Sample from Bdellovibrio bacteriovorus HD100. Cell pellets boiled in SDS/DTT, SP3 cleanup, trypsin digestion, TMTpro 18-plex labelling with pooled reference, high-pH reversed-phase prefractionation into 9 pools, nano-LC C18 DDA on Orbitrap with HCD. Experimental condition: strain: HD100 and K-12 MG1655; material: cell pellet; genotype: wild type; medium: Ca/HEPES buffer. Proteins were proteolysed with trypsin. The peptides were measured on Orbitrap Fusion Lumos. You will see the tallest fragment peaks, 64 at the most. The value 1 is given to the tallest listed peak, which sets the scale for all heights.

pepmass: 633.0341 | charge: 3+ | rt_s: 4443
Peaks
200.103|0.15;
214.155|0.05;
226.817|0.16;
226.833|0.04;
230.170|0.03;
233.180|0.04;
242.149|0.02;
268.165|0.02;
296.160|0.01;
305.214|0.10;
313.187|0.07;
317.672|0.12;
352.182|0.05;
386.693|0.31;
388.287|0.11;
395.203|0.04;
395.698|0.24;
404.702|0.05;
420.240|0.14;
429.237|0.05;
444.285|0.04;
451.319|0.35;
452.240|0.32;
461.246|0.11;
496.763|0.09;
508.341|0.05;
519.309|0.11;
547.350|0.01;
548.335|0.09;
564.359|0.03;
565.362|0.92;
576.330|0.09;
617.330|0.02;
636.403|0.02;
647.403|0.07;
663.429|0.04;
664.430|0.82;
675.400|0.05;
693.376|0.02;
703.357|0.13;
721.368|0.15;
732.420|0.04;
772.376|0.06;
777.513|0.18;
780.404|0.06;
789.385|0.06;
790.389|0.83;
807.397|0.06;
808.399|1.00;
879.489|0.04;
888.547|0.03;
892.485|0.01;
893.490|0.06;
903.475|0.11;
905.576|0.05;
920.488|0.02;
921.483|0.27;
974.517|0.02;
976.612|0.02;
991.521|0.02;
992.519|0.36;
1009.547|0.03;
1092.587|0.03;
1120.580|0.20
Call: [+304.2071]-DVDSSIAQIVNK[+304.2071] - very strong
Modified residues: a TMTpro tag on the N-terminus and a TMTpro tag on K12 | Molecular formula: C70[13C]14H143N17[15N]4O27 | Precursor error: -0.5 ppm | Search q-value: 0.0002 | Protein: Similar to cell wall-associated protein wapA (Bd0109, Q6MRH5) | Position in protein: 101-112 | Protein's organism: Bdellovibrio bacteriovorus | Measured neutral mass: 1896.080 Da
Fragment annotation: 808.399 b(5), 565.362 y(2), 790.389 b(5)-H2O, 664.430 y(3), 992.519 b(7), 451.319 y(1), 921.483 b(6), 1120.580 b(8), 777.513 y(4), 721.368 b(4), 200.103 internal AQ, 420.240 b(1), 703.357 b(4)-H2O, 519.309 b(2), 903.475 b(6)-H2O, 305.214 cleaved tag, 548.335 y(2)-NH3, 313.187 internal IAQ, 647.403 y(3)-NH3, 893.490 a(6), 780.404 a(5), 214.155 internal QI-CO, 905.576 y(5), 888.547 y(5)-NH3, 1092.587 a(8), 242.149 internal QI, 976.612 y(6), 693.376 a(4), 974.517 b(7)-H2O, 547.350 y(2)-H2O